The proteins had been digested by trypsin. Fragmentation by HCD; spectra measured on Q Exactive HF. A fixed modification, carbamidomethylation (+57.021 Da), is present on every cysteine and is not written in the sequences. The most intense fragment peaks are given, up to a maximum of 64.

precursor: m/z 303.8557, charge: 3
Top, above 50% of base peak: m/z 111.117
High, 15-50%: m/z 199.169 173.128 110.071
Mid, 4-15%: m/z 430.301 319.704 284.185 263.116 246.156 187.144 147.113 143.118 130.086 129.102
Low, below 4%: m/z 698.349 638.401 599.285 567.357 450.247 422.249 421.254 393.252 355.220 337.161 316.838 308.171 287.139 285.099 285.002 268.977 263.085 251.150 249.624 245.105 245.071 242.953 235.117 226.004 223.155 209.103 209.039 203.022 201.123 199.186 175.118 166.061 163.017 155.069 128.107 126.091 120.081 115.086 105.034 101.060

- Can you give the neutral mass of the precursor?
  Evaluating 3 × (m/z − 1.00728) gives 908.545 Da.

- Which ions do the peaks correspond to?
  - Imm-H, 110.07
- y1-H2O, 129.10
- y1-NH3, 130.09
- y1, 147.11
- a2, 173.13
- y3²⁺, 187.14
- b2, 201.12
- y5²⁺, 284.19
- internal HGL, 308.17
- y6²⁺, 319.70
- internal AAHG, 337.16
- y7²⁺, 355.22
- internal HGLI, 421.25
- y4, 430.30
- y5, 567.36
- y6, 638.40

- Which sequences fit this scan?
  SLAAHGLIK
Confidence: firm